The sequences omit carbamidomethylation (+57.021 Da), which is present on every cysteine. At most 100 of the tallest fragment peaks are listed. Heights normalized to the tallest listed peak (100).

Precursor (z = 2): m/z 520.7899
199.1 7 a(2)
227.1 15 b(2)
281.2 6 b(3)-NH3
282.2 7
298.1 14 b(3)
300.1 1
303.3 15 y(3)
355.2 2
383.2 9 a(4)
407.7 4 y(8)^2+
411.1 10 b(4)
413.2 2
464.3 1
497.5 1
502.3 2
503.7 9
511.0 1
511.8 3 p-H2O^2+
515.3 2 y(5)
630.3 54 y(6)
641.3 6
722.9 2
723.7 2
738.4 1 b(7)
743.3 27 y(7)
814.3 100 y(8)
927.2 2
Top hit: LLAIDPDGAR (secure, 99%)
Monoisotopic mass: 1039.5662 Da
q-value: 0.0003
From protein: Os09g0514600 protein (Os09g0514600, A0A5S6RBK7)
Location: 47-56
Species: Oryza sativa

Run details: Species of origin: Oryza sativa. Experimental condition: material: undifferentiated cultured cells; extract: tryptic digest; fraction: IEF fraction 1. The proteins had been digested by trypsin. The experiment used LTQ Orbitrap as its mass spectrometer. The fragment scans are low resolution (about ±0.5 m/z).